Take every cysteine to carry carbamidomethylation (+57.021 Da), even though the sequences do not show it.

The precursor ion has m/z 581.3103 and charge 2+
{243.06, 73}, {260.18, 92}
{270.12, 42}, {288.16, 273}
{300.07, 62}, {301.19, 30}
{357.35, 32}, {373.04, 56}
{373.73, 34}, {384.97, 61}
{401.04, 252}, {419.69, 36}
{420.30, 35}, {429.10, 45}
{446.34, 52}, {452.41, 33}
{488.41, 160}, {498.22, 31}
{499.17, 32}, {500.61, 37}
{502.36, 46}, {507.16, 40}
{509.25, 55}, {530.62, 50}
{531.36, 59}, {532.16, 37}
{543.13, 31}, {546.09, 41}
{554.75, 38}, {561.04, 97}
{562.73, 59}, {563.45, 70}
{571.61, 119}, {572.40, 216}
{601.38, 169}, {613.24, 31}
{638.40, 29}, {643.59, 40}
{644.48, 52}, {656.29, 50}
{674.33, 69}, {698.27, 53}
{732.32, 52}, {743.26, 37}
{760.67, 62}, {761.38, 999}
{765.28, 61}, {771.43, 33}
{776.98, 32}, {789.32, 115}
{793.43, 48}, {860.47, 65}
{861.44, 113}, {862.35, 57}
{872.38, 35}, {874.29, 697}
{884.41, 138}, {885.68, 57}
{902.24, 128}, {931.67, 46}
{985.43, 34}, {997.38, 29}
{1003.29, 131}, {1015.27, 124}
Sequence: TGEICLDILK (prob. 0.99)
Modified residues: only the fixed ones | Molecular formula: C50H88N12O17S | Mass error: -4.4 ppm | Protein match: E2 ubiquitin-conjugating enzyme (Os02g0634800, Q6H7I5) | Organism: Oryza sativa | Residues whose order the peaks leave open: T1-G2
Fragment ions:
  488.41 y4
  601.38 y5 +L
  761.38 y6 +C
  874.29 y7 +I
  1003.29 y8 +E
  288.16 b3 +TGE
  401.04 b4 +I
  561.04 b5 +C
  674.33 b6 +L
  789.32 b7 +D
  902.24 b8 +I
  1015.27 b9 +L
  985.43 y8-H2O
  270.12 b3-H2O
  543.13 b5-H2O
  656.29 b6-H2O
  771.43 b7-H2O
  884.41 b8-H2O
  997.38 b9-H2O
  260.18 y2 or a3
  572.40 precursor-H2O(2+)

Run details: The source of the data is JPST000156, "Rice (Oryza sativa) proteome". Sample source (organism): Oryza sativa. Shotgun proteogenomics of undifferentiated cultured rice cells to build a proteome database that maps peptides to the rice genome and finds novel gene features. Tryptic digests were analysed unfractionated or after strong cation exchange or isoelectric focusing fractionation. Experimental condition: material: undifferentiated cultured cells; extract: tryptic digest; fraction: IEF fraction 1. Proteins were subjected to digestion with trypsin. What were the spectra measured on? LTQ Orbitrap. Fragment m/z values are accurate only to about 0.5.